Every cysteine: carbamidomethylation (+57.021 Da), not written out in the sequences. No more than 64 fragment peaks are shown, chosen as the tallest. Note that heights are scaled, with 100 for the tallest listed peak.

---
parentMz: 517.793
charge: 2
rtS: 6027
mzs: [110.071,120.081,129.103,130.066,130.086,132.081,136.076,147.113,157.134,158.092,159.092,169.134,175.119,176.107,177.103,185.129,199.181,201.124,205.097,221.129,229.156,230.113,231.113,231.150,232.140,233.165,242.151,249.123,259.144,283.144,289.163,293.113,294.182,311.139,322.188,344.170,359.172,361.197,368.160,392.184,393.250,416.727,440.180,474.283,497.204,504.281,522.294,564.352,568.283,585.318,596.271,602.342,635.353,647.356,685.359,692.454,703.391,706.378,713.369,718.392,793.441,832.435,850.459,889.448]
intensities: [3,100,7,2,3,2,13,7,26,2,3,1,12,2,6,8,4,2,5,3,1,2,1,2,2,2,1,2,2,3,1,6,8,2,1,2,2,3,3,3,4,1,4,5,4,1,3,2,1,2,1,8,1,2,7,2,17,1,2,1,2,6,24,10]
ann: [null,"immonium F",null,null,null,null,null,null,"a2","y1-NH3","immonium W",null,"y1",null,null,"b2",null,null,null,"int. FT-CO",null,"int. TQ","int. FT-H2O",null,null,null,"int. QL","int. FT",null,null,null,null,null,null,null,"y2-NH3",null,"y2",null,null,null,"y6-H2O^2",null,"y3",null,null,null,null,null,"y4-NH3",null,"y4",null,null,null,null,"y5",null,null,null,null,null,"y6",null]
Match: ALFTQLWR
Match probability: 0.99
Modified residues: none; Chemical formula: C50H75N13O11; Calculated mass: 1033.5709 Da; Explained intensity: 60%; Cleavages seen: 6 of 7; Stretches of unproven order: A1-L2
Further peaks fit a co-eluting peptide: FGFYEVFK [z=2] - y1 147.11, b2 205.10, y2 294.18, y3 393.25, y4 522.29, y5 685.36, y7 889.45

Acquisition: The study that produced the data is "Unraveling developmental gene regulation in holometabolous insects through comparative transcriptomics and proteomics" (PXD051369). The sample originates from Bombyx mori. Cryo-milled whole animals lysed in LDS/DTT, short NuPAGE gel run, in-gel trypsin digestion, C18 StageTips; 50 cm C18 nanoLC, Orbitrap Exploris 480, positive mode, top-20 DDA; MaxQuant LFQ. Recorded for this sample: material: whole animal; time: egg, freshly laid (white); stage: egg. Peptides were produced with trypsin as the protease. Acquisition: HCD on Orbitrap Exploris 480.